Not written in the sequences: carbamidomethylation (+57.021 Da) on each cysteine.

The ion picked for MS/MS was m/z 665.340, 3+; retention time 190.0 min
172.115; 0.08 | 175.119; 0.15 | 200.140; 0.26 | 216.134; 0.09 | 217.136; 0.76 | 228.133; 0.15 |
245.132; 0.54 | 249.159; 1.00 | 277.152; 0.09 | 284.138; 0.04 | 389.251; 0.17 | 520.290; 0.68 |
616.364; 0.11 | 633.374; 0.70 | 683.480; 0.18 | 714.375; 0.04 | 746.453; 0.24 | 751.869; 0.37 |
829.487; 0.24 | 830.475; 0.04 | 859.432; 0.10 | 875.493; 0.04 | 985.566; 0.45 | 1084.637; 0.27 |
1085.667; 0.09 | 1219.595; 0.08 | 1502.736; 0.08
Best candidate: YISKPWNDDELLMTLR
Conf.: secure, 99%
PTMs: none
Molecular formula: C90H140N22O27S
Theoretical neutral mass: 1992.9979 Da
Share of listed intensity explained: 73%
Cleavages seen: 9 of 15
Protein match: Response regulator (PP_2942, Q88IQ7)
Taxon: Pseudomonas putida
Observed mass: 1992.998 Da
Fragment matches: 249.16 a2, 217.14 internal LM-CO, 633.37 y5, 520.29 y4, 245.13 internal LM, 751.87 y12++, 746.45 y6, 389.25 y3, 175.12 y1, 859.43 y14++, 277.15 b2, 216.13 internal SK, 1502.74 y12, 1219.60 y10, 284.14 internal PW, 875.49 y7

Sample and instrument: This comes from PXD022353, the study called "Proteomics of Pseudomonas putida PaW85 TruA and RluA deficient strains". Origin (species): Pseudomonas putida KT2440. Recorded for this sample: strain: PaW85 (KT2440 isogenic); material: whole cells; genotype: rluA deletion; medium: M9 glucose + casamino acids; time: mid-log phase. Cleaved with trypsin. For these measurements the instrument was LTQ Orbitrap XL.